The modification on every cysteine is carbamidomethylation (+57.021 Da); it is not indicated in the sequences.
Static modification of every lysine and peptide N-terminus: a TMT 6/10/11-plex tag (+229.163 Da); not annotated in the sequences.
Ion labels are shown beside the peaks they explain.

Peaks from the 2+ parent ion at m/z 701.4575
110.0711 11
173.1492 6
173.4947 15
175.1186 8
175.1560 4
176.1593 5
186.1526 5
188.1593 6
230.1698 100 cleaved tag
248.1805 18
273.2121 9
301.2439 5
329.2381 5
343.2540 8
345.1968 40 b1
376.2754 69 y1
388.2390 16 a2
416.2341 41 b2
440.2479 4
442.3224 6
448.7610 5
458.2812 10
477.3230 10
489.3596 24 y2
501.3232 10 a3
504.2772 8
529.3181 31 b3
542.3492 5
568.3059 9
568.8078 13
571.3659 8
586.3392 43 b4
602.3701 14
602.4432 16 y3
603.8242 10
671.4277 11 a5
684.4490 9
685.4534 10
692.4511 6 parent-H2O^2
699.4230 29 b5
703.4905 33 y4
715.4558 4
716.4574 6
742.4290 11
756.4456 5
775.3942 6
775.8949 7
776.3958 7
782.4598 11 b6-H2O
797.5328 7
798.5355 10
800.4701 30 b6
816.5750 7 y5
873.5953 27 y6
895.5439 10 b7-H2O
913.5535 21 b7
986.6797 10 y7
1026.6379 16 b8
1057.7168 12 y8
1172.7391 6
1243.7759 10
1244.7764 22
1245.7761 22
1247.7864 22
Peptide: DALGITLIK
Posterior probability: 0.99
Monoisotopic mass: 1400.9008 Da | Matched intensity: 62% | Residues the ladder does not order: none

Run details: Taxon: Sus scrofa domesticus. The sample: strain: Large White; material: myocardial tissue. Peptides were generated by digestion with trypsin. Note that the data were acquired on Orbitrap Fusion with HCD fragmentation.